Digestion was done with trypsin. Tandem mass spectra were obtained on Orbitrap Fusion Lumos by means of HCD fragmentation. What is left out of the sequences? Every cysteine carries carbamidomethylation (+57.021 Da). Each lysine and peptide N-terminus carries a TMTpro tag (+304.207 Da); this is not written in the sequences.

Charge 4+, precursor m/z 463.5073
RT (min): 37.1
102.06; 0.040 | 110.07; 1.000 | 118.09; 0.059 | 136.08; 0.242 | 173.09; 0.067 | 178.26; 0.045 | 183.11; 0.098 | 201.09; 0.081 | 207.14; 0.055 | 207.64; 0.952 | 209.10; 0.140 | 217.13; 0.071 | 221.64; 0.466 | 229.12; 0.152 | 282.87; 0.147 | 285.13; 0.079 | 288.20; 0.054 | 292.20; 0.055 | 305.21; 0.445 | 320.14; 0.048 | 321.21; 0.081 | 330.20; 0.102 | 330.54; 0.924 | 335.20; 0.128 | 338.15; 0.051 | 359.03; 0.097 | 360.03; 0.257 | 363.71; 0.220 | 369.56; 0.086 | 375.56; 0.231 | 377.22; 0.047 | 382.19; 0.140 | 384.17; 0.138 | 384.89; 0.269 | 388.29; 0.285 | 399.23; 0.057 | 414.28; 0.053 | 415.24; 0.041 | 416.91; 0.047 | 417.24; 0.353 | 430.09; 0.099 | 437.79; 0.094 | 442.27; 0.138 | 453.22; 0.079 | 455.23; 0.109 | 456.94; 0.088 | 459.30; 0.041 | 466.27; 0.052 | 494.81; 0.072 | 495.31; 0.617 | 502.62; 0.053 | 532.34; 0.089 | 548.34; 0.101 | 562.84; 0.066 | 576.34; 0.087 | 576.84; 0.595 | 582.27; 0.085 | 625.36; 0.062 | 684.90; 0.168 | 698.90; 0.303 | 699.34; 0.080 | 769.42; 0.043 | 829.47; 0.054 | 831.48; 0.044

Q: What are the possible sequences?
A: HKDYPFHAEV (99%)

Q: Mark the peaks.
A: 102.06: imm(E), 110.07: imm(H), 118.09: y1, 136.08: imm(Y), 173.09: AE-CO internal, 201.09: AE internal, 209.10: HA internal, 221.64: b1++, 229.12: y2-H2O, 285.13: FH internal, 292.20: b2+++, 305.21: whole tag, 320.14: HAE-H2O internal, 330.54: b3+++, 338.15: HAE internal, 382.19: PFH internal, 384.89: b4+++, 414.28: a1, 417.24: b5+++, 437.79: b2++, 442.27: b1, 453.22: PFHA internal, 455.23: y4, 466.27: b6+++, 495.31: b3++, 548.34: KD internal, 576.84: b4++, 582.27: PFHAE internal, 625.36: b5++, 698.90: b6++, 699.34: y6

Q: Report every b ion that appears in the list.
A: b1, b2, b3, b4, b5 and b6.

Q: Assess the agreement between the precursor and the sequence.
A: Using the theoretical m/z of 463.5066, one obtains an error of +1.6 ppm.

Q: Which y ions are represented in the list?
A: y1, y4 and y6.

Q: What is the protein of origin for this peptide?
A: Aldo-keto reductase family 1 member B1 (Akr1b1, P45376), residues 307 to 316.